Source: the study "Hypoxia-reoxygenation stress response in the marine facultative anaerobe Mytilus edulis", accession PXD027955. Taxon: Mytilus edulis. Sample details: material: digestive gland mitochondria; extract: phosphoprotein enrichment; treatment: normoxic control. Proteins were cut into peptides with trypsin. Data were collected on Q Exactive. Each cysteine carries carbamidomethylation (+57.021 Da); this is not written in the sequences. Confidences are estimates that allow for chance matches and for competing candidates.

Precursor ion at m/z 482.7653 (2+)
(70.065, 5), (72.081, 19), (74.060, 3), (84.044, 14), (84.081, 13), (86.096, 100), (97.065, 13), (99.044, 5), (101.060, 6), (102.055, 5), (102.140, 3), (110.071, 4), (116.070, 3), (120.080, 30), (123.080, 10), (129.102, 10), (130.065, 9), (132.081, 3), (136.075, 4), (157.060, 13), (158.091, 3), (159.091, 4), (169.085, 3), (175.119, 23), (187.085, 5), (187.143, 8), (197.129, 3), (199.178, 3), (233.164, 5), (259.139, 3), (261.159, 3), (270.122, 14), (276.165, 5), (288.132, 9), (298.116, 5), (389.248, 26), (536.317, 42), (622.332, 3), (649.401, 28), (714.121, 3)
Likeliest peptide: EWLFLTR
Conf.: high
Modified residues: none
Formula: C47H69N11O11
Calculated mass: 963.5178 Da
Precursor error: -1.8 ppm
Explained intensity: 66%
Backbone bonds with an ion: 5 of 6
Organism: Mytilus edulis
Neutral mass: 963.516 Da
Order not shown by the fragments: E1-W2
Explained peaks: 74.060 = immonium T, 84.044 = immonium E-H2O, 86.096 = immonium L/I, 102.055 = a1, 120.080 = immonium F, 158.091 = y1-NH3, 159.091 = immonium W, 175.119 = y1, 233.164 = int LF-CO, 259.139 = y2-NH3, 261.159 = int LF, 276.165 = y2, 288.132 = a2, 298.116 = b2-H2O, 389.248 = y3, 536.317 = y4, 649.401 = y5